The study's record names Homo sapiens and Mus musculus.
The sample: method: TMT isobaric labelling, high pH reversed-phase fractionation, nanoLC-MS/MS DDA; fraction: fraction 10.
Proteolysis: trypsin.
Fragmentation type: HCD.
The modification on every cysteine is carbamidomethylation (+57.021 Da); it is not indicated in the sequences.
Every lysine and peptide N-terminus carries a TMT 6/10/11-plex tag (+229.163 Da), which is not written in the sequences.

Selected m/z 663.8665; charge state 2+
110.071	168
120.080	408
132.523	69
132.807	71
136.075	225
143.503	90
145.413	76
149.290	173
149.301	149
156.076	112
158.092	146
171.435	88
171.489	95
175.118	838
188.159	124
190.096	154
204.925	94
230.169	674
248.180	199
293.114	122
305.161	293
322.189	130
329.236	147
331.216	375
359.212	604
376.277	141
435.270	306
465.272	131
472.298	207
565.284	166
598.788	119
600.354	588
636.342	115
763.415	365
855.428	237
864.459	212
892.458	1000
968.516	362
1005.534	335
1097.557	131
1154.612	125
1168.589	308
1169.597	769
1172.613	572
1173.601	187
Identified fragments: imm. F 120.080, imm. Y 136.075, y1-NH3 158.092, y1 175.118, cleaved tag 230.169, internal YE 293.114, y2-NH3 305.161, y2 322.189, a1 331.216, b1 359.212, y3 435.270, b2 472.298, b3 600.354, b4 763.415, y6 855.428, a5 864.459, b5 892.458, y7 968.516, b6 1005.534
Peptide call: EIQYEIFR
Chance of being right: 99%
Also possible: n/a
Modifications: only the fixed ones
Molecular formula: C59[13C]4H96N13[15N]O17
Calculated monoisotopic mass: 1325.7182 Da
Precursor mass error: +0.2 ppm
Share of listed intensity explained: 62%
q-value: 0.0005
Neutral mass: 1325.718 Da